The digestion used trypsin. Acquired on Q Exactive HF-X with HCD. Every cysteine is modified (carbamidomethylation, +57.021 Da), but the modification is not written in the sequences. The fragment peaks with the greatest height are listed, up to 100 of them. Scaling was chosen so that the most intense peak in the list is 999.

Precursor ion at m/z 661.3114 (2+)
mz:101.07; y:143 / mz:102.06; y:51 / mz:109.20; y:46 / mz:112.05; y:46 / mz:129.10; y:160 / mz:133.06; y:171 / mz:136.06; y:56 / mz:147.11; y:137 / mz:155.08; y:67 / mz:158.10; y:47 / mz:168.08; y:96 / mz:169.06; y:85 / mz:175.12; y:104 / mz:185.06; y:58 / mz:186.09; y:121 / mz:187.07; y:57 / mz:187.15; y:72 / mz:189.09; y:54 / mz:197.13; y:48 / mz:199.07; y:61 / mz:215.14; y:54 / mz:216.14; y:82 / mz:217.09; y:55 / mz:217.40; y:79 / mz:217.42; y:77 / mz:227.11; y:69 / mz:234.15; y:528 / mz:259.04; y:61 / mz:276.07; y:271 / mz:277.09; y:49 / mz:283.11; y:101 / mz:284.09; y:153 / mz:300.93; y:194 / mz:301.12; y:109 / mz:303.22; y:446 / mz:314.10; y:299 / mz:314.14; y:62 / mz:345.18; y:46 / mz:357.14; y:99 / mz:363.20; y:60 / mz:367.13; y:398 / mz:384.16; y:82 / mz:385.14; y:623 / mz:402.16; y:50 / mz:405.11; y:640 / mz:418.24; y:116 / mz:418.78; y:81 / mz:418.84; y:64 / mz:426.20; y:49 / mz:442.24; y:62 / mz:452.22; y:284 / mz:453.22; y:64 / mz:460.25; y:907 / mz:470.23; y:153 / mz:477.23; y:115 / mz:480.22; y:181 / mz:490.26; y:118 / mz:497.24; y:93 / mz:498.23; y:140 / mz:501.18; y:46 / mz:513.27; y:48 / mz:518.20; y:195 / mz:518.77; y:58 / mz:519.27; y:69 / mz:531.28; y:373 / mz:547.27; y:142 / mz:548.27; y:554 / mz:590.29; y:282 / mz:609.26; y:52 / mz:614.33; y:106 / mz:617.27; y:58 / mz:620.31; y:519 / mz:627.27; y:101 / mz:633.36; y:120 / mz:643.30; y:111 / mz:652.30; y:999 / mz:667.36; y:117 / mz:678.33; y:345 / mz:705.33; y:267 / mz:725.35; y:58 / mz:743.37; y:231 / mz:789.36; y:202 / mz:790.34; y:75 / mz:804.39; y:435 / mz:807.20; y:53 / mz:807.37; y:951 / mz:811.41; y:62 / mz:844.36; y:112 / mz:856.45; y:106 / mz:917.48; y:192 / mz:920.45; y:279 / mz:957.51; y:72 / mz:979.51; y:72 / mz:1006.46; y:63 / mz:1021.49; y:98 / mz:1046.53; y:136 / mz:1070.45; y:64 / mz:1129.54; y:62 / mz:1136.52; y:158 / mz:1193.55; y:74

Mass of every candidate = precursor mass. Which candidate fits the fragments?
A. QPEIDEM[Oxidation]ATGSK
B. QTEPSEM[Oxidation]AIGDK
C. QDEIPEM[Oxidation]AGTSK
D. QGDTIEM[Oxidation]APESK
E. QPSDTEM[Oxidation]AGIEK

Candidate D. How many b and y ions does each candidate match? 3 for A, 2 for B, 3 for C, 12 for D and 2 for E.

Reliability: 99%
Fragment ions: a(1) 101.07 | imm(E) 102.06 | y(1)-H2O 129.10 | y(1) 147.11 | a(2) 158.10 | b(2)-H2O 168.08 | b(2)-NH3 169.06 | b(2) 186.09 | int(TI-CO) 187.15 | int(DT-CO) 189.09 | int(TI-H2O) 197.13 | int(DT-H2O) 199.07 | int(TI) 215.14 | y(2)-H2O 216.14 | int(DT) 217.09 | int(PE) 227.11 | y(2) 234.15 | b(3)-H2O 283.11 | b(3)-NH3 284.09 | b(3) 301.12 | int(PES) 314.14 | y(3)-H2O 345.18 | y(3) 363.20 | b(4)-H2O 384.16 | b(4)-NH3 385.14 | b(4) 402.16 | y(4)-H2O 442.24 | y(8)-NH3++ 452.22 | y(4) 460.25 | b(5)-H2O 497.24 | b(5)-NH3 498.23 | y(5)-H2O 513.27 | y(5) 531.28 | y(6)-CH4SO 614.33 | b(6)-NH3 627.27 | precursor-H2O++ 652.30 | y(6) 678.33 | y(7)-H2O 789.36 | y(7)-NH3 790.34 | y(7) 807.37 | b(8)-H2O 844.36 | y(8)-CH4SO 856.45 | y(8) 920.45 | b(10)-H2O 1070.45 | y(10) 1136.52 | y(11) 1193.55